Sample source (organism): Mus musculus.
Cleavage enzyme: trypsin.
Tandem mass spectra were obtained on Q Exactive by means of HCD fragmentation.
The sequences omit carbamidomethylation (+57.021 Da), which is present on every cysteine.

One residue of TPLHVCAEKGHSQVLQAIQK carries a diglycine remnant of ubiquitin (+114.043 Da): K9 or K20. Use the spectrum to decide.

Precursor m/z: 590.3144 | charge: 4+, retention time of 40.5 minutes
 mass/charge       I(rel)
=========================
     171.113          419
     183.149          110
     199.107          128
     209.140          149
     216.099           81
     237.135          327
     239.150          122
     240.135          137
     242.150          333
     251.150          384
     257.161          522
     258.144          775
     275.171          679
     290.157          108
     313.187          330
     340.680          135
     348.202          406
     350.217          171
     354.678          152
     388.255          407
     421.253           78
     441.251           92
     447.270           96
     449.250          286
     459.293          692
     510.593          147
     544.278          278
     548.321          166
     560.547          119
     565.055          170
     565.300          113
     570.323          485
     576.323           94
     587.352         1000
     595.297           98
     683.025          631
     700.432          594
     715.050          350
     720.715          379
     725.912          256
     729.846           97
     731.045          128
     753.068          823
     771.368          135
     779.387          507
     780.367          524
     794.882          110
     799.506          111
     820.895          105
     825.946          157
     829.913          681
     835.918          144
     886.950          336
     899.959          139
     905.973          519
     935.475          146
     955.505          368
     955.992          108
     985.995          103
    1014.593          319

Compatible with y4 at 459.293, y5 at 587.352 and b14^2 at 829.913: K9. Not compatible: K20. The modification is on K9: TPLHVCAEK(+114.04)GHSQVLQAIQK.

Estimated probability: 0.99
Peak identities: 275.171: y2, 388.255: y3, 459.293: y4, 587.352: y5, 700.432: y6, 799.506: y7, 1014.593: y9, 576.323: y10^2, 725.912: y12^2, 825.946: y14^2, 905.973: y15^2, 955.505: y16^2, 683.025: y17^3, 720.715: y18^3, 753.068: y19^3, 565.055: y19^4, 199.107: b2, 449.250: b4, 548.321: b5, 354.678: b6^2, 779.387: b7, 780.367: b13^2, 829.913: b14^2, 985.995: b17^2, 257.161: y2-H2O, 258.144: y2-NH3, 570.323: y5-NH3, 595.297: b10-H2O^2, 771.368: b13-H2O^2, 820.895: b14-H2O^2, 171.113: a2, 421.253: a4, 209.140: int. HV-CO, 216.099: int. SQ, 237.135: int. HV, 242.150: int. LQ, 251.150: int. LH, 313.187: int. LQA, 348.202: int. PLH, 350.217: int. LHV, 447.270: int. PLHV